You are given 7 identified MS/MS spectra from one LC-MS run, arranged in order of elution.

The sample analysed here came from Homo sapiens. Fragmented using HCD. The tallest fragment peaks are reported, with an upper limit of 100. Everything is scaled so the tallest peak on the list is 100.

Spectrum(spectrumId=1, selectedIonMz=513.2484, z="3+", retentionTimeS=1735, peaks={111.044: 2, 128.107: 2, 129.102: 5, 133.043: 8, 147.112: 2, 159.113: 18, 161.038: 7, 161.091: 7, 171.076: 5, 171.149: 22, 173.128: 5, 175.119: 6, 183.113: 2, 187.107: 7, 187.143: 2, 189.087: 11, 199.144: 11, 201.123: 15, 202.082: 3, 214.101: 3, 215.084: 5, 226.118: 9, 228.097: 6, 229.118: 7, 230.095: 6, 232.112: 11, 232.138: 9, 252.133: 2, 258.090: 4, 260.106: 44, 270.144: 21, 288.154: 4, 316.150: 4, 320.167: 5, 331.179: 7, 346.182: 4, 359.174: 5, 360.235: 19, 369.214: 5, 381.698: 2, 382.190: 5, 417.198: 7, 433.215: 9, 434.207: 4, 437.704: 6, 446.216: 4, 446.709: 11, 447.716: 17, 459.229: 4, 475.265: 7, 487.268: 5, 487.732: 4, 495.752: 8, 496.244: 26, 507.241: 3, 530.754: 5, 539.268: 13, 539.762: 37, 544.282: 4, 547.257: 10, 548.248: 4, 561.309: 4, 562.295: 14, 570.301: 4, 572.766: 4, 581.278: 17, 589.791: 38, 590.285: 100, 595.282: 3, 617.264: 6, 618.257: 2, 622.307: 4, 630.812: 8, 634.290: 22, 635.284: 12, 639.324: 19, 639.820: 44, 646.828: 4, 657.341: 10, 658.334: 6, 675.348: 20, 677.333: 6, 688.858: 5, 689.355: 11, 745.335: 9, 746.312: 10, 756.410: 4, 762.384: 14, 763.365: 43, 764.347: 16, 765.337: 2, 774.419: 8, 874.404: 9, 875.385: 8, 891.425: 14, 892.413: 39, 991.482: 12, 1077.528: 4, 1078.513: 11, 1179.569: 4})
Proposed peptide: C[+57.0215]VVTSVESNSN[+0.9840]GRK
Match confidence: 98%
Competing matches: none
Bonds covered: 11 of 13
Matched peaks:
ion	m/z
y1-H2O	129.10
a1	133.04
y1	147.11
int(SV-CO)	159.11
int(TS-CO)	161.09
int(TS-H2O)	171.08
int(VV-CO)	171.15
int(VT-CO)	173.13
int(VT-H2O)	183.11
int(SV)	187.11
int(TS)	189.09
int(VV)	199.14
int(VT)	201.12
int(SN)	202.08
int(VE)	229.12
a2	232.11
b2	260.11
int(VTS-H2O)	270.14
int(VTS)	288.15
int(SVE)	316.15
a3	331.18
b3	359.17
y3	360.24
y7^2	382.19
int(TSVE)	417.20
y8-H2O^2	437.70
y8^2	446.71
y4	475.27
y9-NH3^2	487.73
y9^2	496.24
p-H2O^3	507.24
y10-H2O^2	530.75
y10^2	539.76
y5-H2O	544.28
b5	547.26
y5	562.30
y11-H2O^2	581.28
y11^2	590.29
y12-H2O^2	630.81
y12^2	639.82
y6-H2O	658.33
y13^2	689.36
y7	763.37
y8-H2O	874.40
y8-NH3	875.39
y8	892.41
y9	991.48
y10	1078.51
y11	1179.57

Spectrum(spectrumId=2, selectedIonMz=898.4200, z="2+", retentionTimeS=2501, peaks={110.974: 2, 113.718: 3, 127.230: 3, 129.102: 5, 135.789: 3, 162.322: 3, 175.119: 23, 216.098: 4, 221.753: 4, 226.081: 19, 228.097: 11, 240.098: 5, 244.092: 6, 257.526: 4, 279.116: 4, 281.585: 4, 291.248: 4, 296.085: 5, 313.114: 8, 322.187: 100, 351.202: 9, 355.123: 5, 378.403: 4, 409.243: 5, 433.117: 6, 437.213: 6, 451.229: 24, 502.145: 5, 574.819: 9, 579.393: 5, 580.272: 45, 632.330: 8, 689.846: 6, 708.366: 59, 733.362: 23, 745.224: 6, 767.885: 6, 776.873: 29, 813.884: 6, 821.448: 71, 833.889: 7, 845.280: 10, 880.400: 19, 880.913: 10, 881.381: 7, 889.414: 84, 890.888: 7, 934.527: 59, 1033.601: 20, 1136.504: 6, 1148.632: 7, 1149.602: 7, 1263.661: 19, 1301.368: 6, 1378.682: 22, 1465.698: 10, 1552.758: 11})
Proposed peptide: ENSSDDDVILKEEFR
Match confidence: 99%
Competing matches: none
Bonds covered: 14 of 14
Matched peaks:
ion	m/z
y1	175.12
a2	216.10
b2-H2O	226.08
b2	244.09
b3-H2O	313.11
y2	322.19
int(SDDD)	433.12
y3	451.23
y9^2	574.82
y4	580.27
y10^2	632.33
y11^2	689.85
y5	708.37
y12^2	733.36
b7-H2O	745.22
y13^2	776.87
y6	821.45
y14^2	833.89
b8-NH3	845.28
p-H2O^2	889.41
y7	934.53
y8	1033.60
y9	1148.63
y10	1263.66
y11	1378.68
y12	1465.70
y13	1552.76

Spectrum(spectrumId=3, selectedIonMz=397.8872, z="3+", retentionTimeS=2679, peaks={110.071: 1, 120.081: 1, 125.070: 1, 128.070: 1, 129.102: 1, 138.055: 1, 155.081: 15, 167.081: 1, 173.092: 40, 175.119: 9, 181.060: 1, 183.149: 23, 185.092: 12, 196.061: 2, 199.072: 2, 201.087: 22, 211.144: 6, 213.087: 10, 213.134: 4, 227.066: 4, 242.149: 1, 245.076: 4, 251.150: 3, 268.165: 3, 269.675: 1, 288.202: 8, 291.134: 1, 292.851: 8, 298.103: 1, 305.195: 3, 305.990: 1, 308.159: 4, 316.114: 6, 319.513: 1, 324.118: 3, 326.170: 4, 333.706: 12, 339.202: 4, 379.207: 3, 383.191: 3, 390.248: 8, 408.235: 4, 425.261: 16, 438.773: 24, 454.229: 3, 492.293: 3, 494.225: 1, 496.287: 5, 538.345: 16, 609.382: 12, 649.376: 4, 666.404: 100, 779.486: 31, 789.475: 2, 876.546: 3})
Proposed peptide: AEDPLGAIHLR
Match confidence: 99%
Competing matches: none
Bonds covered: 9 of 10
Matched peaks:
ion	m/z
imm H	110.07
a2	173.09
y1	175.12
int(PL-CO)	183.15
int(DP-CO)	185.09
b2	201.09
int(PL)	211.14
int(DP)	213.09
y3^2	213.13
int(ED-H2O)	227.07
int(LGA)	242.15
int(ED)	245.08
int(IH)	251.15
int(PLG)	268.17
y4^2	269.68
y2	288.20
y8^3	292.85
b3-H2O	298.10
y5^2	305.20
b3	316.11
int(DPL)	326.17
y6^2	333.71
int(PLGA)	339.20
int(GAIH)	379.21
int(DPLG)	383.19
y7^2	390.25
y3-NH3	408.24
y3	425.26
y8^2	438.77
y9^2	496.29
y4	538.35
y5	609.38
y6-NH3	649.38
y6	666.40
y7	779.49
y8	876.55

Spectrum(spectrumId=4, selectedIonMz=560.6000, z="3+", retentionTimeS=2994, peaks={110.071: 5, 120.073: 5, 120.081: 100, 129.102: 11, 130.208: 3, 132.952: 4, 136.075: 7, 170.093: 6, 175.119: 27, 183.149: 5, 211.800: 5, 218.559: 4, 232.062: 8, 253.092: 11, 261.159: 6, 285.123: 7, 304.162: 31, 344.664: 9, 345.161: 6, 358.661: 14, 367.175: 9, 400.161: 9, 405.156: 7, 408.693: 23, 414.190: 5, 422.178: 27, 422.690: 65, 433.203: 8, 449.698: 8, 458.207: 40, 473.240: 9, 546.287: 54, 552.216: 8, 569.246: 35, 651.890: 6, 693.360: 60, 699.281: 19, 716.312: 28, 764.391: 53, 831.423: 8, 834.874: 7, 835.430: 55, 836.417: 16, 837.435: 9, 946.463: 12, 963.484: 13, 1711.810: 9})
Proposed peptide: [+42.0106]-QDHFFQAAFLEER
Match confidence: 99%
Competing matches: none
Bonds covered: 8 of 12
Matched peaks:
ion	m/z
imm H	110.07
imm F	120.08
y1	175.12
int(DH)	253.09
int(FL)	261.16
y2	304.16
int(DHF)	400.16
b3-H2O	405.16
y3	433.20
b7-H2O^2	449.70
y8-H2O^2	473.24
y4	546.29
b4-H2O	552.22
y5	693.36
b5-H2O	699.28
y6	764.39
y7	835.43
y8-NH3	946.46
y8	963.48

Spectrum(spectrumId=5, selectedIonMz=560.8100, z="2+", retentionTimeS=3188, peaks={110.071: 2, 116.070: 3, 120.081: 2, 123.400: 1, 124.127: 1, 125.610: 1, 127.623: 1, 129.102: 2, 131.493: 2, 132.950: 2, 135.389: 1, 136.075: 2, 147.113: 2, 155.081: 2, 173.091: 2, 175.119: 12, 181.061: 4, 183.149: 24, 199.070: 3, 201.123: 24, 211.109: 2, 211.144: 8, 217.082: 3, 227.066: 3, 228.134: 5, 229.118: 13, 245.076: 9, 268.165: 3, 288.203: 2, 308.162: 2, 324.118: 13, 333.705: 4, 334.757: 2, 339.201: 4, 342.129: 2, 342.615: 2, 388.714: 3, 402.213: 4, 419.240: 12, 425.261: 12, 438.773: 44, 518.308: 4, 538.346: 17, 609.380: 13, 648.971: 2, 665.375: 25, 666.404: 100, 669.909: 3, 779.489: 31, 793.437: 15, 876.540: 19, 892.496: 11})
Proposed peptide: EDPLGAIHLR
Match confidence: 99%
Competing matches: none
Bonds covered: 8 of 9
Matched peaks:
ion	m/z
imm H	110.07
y1	175.12
int(PL-CO)	183.15
int(PL)	211.14
a2	217.08
b2-H2O	227.07
b2	245.08
int(PLG)	268.17
y2	288.20
b3-H2O	324.12
y6^2	333.71
int(PLGA)	339.20
b3	342.13
y3	425.26
y8^2	438.77
y4	538.35
y5	609.38
y6	666.40
y7	779.49
y8	876.54

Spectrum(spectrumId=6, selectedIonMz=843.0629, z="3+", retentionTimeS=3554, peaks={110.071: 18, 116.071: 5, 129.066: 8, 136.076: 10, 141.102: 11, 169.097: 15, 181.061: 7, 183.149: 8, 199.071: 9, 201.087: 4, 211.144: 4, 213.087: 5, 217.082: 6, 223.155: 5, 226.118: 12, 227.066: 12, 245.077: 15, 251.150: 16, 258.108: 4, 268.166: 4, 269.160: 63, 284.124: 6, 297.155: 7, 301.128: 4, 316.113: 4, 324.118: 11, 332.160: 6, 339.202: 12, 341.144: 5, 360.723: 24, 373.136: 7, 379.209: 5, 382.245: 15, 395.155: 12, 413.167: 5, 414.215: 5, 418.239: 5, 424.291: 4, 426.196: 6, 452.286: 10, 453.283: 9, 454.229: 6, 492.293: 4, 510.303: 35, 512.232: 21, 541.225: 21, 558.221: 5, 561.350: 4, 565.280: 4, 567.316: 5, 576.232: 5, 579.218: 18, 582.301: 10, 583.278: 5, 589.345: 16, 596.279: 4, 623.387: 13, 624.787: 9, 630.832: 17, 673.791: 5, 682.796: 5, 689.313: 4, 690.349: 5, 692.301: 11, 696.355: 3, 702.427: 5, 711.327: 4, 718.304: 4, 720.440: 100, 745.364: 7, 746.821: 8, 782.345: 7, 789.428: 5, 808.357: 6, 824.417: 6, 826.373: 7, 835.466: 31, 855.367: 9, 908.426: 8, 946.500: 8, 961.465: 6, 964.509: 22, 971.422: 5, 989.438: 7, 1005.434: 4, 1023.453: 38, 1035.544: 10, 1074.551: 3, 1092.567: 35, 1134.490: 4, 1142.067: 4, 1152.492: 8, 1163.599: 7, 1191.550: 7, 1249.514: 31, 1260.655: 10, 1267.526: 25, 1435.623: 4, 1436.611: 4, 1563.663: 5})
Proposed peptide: EDPAYLHYYDPAGAEDPLGAIHL
Match confidence: 99%
Competing matches: none
Bonds covered: 19 of 22
Matched peaks:
ion	m/z
imm H	110.07
int(AG)	129.07
imm Y	136.08
int(PA-CO)	141.10
int(PA)	169.10
int(PL-CO)	183.15
int(AE)	201.09
int(PL)	211.14
int(DP)	213.09
a2	217.08
int(PAG)	226.12
b2-H2O	227.07
b2	245.08
y2-H2O	251.15
int(GAE)	258.11
int(PLG)	268.17
y2	269.16
int(DPA)	284.12
int(PAGA)	297.16
int(HY)	301.13
int(AED)	316.11
b3-H2O	324.12
int(PAY)	332.16
int(PLGA)	339.20
int(DPAG)	341.14
y7^2	360.72
int(GAED)	373.14
int(GAIH)	379.21
y3	382.25
b4-H2O	395.16
b4	413.17
int(YLH)	414.22
y8^2	418.24
int(PAGAE)	426.20
int(PLGAI)	452.29
y4	453.28
y5	510.30
int(PAGAED)	541.23
b5-H2O	558.22
b5	576.23
int(HYYD)	579.22
y12^2	582.30
int(PLGAIH)	589.35
y6	623.39
y13^2	630.83
b11-H2O^2	673.79
b11^2	682.80
b6	689.31
b12^2	718.30
y7	720.44
int(PAYLHY)	745.36
b13^2	746.82
b14^2	782.35
b7-H2O	808.36
b7	826.37
y8	835.47
y9-H2O	946.50
y9	964.51
b8-H2O	971.42
b8	989.44
y10	1035.54
y11-H2O	1074.55
y11	1092.57
b9-H2O	1134.49
y21^2	1142.07
b9	1152.49
y12	1163.60
b10-H2O	1249.51
y13	1260.66
b10	1267.53
b12	1435.62
b14	1563.66

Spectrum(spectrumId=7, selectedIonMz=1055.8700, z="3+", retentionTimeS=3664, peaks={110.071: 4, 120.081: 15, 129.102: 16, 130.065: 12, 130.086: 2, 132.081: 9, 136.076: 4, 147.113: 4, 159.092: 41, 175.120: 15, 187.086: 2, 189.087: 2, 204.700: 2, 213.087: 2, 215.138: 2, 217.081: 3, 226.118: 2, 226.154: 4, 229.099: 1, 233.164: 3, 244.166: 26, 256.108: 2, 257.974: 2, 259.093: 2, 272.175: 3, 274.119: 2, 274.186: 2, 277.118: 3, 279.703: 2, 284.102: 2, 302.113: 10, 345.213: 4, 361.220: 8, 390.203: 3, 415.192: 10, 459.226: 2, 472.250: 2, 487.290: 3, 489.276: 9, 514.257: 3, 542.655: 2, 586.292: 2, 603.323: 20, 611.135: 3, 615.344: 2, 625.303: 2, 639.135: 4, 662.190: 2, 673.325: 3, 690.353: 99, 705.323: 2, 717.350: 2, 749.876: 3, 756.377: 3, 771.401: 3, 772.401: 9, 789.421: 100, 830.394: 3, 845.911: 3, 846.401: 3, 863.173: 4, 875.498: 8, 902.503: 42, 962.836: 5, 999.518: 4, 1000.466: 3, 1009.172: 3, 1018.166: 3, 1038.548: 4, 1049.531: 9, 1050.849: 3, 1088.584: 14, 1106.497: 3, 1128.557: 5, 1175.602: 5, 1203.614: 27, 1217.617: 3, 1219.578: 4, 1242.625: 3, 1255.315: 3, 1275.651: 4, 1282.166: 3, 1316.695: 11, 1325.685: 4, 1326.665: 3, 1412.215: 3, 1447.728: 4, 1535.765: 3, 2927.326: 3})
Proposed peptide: KDKKIFNHC[+57.0215]FTGNC[+57.0215]VIDWLVSNQSVR
Match confidence: 90%
Competing matches: none
Bonds covered: 11 of 25
Matched peaks:
ion	m/z
imm H	110.07
imm F	120.08
imm W	159.09
y1	175.12
b2-H2O	226.12
int(DW-CO)	274.12
y2	274.19
int(DW)	302.11
y3	361.22
y4-NH3	472.25
y4	489.28
y5-NH3	586.29
y5	603.32
y6-NH3	673.33
y6	690.35
y7-H2O	771.40
y7-NH3	772.40
y7	789.42
y8	902.50
y9	1088.58
y10	1203.61
y11	1316.70